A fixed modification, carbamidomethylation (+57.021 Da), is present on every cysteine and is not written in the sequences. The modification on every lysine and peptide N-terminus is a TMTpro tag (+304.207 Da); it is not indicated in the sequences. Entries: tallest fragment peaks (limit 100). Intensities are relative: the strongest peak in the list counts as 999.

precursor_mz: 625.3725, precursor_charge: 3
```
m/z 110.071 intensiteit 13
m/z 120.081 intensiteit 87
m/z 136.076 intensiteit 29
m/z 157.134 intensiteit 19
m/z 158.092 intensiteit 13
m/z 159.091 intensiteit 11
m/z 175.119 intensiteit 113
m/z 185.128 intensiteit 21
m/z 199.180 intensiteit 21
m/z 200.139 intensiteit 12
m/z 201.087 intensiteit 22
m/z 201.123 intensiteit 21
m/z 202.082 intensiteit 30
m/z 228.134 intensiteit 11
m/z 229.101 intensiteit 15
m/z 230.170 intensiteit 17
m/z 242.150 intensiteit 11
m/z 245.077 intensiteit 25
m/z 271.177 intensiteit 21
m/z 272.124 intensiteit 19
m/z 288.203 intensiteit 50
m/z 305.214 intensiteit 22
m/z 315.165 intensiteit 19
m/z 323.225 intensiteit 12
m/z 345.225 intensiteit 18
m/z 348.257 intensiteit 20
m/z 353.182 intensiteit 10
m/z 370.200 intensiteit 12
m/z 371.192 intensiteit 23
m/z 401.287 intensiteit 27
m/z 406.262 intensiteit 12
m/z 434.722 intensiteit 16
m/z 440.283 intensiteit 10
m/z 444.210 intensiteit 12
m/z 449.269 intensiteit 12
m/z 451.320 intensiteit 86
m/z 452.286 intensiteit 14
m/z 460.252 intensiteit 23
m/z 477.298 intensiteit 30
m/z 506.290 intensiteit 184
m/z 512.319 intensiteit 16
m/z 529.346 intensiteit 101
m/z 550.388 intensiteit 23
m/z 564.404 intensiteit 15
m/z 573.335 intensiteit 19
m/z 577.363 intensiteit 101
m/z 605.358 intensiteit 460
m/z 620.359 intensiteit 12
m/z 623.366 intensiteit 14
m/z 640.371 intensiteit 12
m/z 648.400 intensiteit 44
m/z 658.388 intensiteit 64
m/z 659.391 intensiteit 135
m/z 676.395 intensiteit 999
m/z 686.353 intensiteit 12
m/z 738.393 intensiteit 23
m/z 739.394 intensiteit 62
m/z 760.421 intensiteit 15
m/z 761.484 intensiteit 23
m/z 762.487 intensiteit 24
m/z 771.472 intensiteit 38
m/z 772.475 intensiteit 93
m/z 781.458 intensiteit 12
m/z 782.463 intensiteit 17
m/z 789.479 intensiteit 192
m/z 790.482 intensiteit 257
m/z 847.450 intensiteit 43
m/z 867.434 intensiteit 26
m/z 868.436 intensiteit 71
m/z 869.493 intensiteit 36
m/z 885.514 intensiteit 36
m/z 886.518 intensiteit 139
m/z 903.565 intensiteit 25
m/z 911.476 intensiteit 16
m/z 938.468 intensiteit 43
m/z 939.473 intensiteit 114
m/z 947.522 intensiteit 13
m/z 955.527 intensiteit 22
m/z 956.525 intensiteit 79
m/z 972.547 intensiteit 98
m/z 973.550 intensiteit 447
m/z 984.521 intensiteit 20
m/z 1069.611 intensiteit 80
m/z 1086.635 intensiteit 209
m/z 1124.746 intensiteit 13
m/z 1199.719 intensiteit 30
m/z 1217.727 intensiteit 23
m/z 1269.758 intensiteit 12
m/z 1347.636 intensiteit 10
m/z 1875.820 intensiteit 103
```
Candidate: GSGVALLSNLEQLLR
Reliability: 99%
Runners-up: none found
Molecular formula: C76[13C]7H145N21[15N]2O25 | Monoisotopic mass: 1873.0958 Da | Precursor error: -0.0 ppm | Source protein: Trimeric intracellular cation channel type A (Tmem38a, A6ZIQ8) | Species: Rattus norvegicus | Residues whose order the peaks leave open: G1-S2
Annotation:
157.134,internal-AL-CO
158.092,y(1)-NH3+
175.119,y(1)+
185.128,internal-AL
200.139,internal-NL-CO
201.123,internal-LS
202.082,internal-SN
228.134,internal-NL
242.150,internal-QL
271.177,y(2)-NH3+
288.203,y(2)+
305.214,tag ion
315.165,internal-LSN
353.182,internal-LEQ-H2O
371.192,internal-LEQ
401.287,y(3)+
444.210,internal-SNLE
449.269,b(2)+
506.290,b(3)+
512.319,y(4)-NH3+
529.346,y(4)+
577.363,a(4)+
605.358,b(4)+
640.371,y(5)-H2O+
648.400,a(5)+
658.388,y(5)+
676.395,b(5)+
761.484,a(6)+
771.472,y(6)+
789.479,b(6)+
885.514,y(7)+
955.527,y(8)-NH3+
972.547,y(8)+
1269.758,y(11)+

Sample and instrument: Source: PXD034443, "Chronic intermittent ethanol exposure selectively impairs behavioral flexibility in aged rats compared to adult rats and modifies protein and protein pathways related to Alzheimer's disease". Sample origin: Rattus norvegicus. Sample details: material: hippocampus; time: young adult (8 weeks old at start); tmt mix: ethanol gavage and water gavage rats; fraction: 18. Digestion of the proteins employed trypsin. Run on Q Exactive HF.